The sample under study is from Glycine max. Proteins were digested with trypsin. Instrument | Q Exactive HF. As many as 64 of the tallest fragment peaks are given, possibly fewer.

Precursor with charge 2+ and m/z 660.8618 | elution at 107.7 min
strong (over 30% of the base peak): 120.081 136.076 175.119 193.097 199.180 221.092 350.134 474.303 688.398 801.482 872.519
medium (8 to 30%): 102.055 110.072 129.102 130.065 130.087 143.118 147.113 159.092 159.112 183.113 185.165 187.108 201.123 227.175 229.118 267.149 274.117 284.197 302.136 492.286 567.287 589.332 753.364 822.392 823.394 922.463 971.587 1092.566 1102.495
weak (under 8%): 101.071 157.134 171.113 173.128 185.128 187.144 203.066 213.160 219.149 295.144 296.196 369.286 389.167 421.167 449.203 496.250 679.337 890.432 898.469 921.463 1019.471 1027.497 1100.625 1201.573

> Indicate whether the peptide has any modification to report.
No modifications to list.

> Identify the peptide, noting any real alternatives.
GYEVAIVDSLVR
Confidence: 0.99

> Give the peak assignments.
102.06: imm E, 136.08: imm Y, 143.12: int(VA-CO), 157.13: int(AI-CO), 171.11: int(VA), 173.13: int(SL-CO), 175.12: y1, 183.11: int(SL-H2O), 185.13: int(AI), 185.17: int(IV-CO), 193.10: a2, 201.12: int(SL), 203.07: int(DS), 213.16: int(IV), 221.09: b2, 229.12: int(EV), 284.20: int(VAI), 302.14: int(VDS), 350.13: b3, 449.20: b4, 474.30: y4, 589.33: y5, 688.40: y6, 801.48: y7, 872.52: y8, 971.59: y9, 1100.63: y10

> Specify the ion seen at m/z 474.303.
The identity of the m/z 474.303 peak is y4: the last 4 residues (SLVR), charge 1+.